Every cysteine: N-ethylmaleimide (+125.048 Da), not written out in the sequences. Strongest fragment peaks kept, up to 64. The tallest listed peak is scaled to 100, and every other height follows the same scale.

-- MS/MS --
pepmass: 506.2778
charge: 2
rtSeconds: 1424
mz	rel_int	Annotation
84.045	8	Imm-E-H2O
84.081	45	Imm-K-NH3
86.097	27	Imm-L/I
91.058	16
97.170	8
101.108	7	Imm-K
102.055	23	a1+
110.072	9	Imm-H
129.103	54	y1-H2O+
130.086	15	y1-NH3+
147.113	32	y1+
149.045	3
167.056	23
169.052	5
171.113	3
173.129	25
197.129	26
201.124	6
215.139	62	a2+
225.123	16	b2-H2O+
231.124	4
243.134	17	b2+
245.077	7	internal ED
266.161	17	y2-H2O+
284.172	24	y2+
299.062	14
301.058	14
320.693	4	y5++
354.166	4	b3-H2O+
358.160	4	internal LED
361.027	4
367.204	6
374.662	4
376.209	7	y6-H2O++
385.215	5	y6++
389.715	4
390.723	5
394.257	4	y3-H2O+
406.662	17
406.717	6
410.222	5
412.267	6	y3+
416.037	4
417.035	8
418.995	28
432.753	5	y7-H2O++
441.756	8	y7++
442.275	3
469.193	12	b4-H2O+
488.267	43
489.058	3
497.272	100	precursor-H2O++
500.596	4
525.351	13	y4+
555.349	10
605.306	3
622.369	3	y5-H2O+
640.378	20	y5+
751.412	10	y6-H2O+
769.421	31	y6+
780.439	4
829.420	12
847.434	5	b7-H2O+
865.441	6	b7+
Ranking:
1. ELEDLKHK, 99%
Elemental formula: C44H74N12O15
Matched intensity: 66%
Cleavages seen: 7 of 7
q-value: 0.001
From protein: Golgin-245 (Golgin245, Q9W1R3)
Organism: Drosophila melanogaster
Measured neutral mass: 1010.541 Da

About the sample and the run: The sample material stems from Drosophila melanogaster. Experimental condition: strain: S2R+; material: cells; genotype: control knockdown (lacZ dsRNA). Digestion was done with trypsin. Instrument used: Q Exactive Plus. Fragmentation used: HCD.